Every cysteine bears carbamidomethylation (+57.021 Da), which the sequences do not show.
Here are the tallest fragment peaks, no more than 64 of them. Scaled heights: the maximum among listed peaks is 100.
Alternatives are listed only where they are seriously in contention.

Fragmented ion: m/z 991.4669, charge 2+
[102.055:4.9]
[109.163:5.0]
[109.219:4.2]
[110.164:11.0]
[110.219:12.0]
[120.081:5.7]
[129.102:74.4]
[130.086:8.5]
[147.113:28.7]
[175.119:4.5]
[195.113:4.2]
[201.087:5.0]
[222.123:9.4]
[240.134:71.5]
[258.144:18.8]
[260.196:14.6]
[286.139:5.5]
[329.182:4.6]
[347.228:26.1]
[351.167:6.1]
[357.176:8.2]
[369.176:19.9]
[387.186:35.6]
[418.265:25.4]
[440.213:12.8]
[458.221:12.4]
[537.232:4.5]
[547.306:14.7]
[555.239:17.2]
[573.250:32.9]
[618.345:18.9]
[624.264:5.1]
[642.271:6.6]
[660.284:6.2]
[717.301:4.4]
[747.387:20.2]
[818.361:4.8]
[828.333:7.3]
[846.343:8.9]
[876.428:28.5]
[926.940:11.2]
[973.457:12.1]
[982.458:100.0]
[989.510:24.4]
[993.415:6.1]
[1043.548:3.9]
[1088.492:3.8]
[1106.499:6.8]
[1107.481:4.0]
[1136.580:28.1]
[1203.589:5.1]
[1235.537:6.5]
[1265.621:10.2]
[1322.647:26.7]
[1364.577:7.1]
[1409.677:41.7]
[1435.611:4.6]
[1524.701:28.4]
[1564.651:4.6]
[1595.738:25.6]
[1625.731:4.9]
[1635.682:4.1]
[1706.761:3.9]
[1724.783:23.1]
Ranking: {"EKEADSGEFLEEAEASLK": 0.99}
Modifications: none
Chemical formula: C84H132N20O35
Calculated monoisotopic mass: 1980.9164 Da
Precursor error: +1.4 ppm
Matched intensity: 89%
Cleavages seen: 17 of 17
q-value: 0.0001
Observed mass: 1980.919 Da
Order not shown by the fragments: none
Fragment annotation: 102.055 -> a1, 120.081 -> imm(F), 129.102 -> y1-H2O, 130.086 -> y1-NH3, 147.113 -> y1, 201.087 -> int(EA), 240.134 -> b2-H2O, 258.144 -> b2, 260.196 -> y2, 329.182 -> int(KEA), 347.228 -> y3, 369.176 -> b3-H2O, 387.186 -> b3, 418.265 -> y4, 440.213 -> b4-H2O, 458.221 -> b4, 547.306 -> y5, 555.239 -> b5-H2O, 573.250 -> b5, 618.345 -> y6, 642.271 -> b6-H2O, 660.284 -> b6, 717.301 -> b7, 747.387 -> y7, 818.361 -> b15^2, 828.333 -> b8-H2O, 846.343 -> b8, 876.428 -> y8, 926.940 -> y17^2, 982.458 -> p-H2O^2, 989.510 -> y9, 993.415 -> b9, 1088.492 -> b10-H2O, 1106.499 -> b10, 1136.580 -> y10, 1235.537 -> b11, 1265.621 -> y11, 1322.647 -> y12, 1364.577 -> b12, 1409.677 -> y13, 1435.611 -> b13, 1524.701 -> y14, 1564.651 -> b14, 1595.738 -> y15, 1635.682 -> b15, 1706.761 -> y16-H2O, 1724.783 -> y16

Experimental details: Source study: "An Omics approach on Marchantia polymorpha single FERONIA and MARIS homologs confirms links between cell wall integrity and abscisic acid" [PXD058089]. Material from Marchantia polymorpha was analysed. The enzyme used for digestion was trypsin. Precursors were fragmented using HCD; instrument: Q Exactive Plus.